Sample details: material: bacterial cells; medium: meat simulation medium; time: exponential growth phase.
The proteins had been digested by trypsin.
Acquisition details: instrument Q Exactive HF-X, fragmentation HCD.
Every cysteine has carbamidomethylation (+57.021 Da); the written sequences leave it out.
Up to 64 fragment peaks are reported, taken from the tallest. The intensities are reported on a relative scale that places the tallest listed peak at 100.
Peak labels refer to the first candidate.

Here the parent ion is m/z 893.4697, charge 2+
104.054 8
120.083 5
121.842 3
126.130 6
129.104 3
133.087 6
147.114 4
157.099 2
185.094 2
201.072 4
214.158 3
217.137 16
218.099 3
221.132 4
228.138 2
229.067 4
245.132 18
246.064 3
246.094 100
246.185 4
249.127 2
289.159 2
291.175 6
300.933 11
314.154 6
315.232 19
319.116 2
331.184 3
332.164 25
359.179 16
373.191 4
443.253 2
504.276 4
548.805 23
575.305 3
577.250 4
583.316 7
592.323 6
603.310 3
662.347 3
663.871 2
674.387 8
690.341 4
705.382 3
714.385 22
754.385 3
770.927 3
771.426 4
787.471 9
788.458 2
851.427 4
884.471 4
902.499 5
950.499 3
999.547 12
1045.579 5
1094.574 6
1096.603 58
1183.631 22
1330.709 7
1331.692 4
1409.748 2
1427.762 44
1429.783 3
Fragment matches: 147.11 (y1), 246.19 (y2), 504.28 (y4), 674.39 (y6), 787.47 (y7), 902.50 (y8), 999.55 (y9), 1096.60 (y10), 548.81 (y10^2), 1183.63 (y11), 592.32 (y11^2), 1330.71 (y12), 1427.76 (y13), 714.39 (y13^2), 770.93 (y14^2), 246.09 (b2), 359.18 (b3), 603.31 (b5), 690.34 (b6), 129.10 (y1-H2O), 583.32 (y11-H2O^2), 1409.75 (y13-H2O), 705.38 (y13-H2O^2), 229.07 (b2-NH3), 218.10 (a2), 331.18 (a3), 662.35 (a6), 884.47 (prec-H2O^2), 157.10 (int. SP-CO), 185.09 (int. SP), 217.14 (int. PF-CO), 228.14 (int. NI), 245.13 (int. PF), 314.15 (int. PFS-H2O), 332.16 (int. PFS), 104.05 (imm. M), 120.08 (imm. F), 771.43 (y14^2 isotope)
Match: MNIPFSPPDIGIEEVK (almost certain, 99%)
Mods: none
Elemental formula: C81H128N18O25S
Precursor error: +12.9 ppm
Explained intensity: 81%
Bond coverage: 12 of 15
Protein match: Capsular biosynthesis protein (CKN69_01935, A0A7Z8G6P2)
Residues: 1-16
Taxon: Carnobacterium divergens
Order not shown by the fragments: M1-N2, G11-I12